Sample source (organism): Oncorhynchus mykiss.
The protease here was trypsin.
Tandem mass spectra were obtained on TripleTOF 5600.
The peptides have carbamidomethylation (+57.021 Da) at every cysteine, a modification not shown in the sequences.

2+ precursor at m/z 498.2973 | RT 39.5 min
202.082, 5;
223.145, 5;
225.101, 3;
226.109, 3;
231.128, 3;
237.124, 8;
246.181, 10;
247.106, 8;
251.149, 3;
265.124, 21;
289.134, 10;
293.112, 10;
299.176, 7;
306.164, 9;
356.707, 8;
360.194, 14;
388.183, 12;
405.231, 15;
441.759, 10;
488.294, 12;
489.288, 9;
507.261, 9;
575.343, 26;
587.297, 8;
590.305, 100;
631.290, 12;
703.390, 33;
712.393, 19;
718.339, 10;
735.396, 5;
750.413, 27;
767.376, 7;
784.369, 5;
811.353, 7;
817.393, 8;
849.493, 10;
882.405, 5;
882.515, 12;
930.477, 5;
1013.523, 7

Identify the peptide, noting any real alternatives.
{"LGLHSIEVK": "98%"}

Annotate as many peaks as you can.
y2 246.181
y6++ 356.707
y8++ 441.759
precursor-H2O++ 489.288
y5 575.343
y6 712.393
b7 750.413
b8 849.493
y8 882.515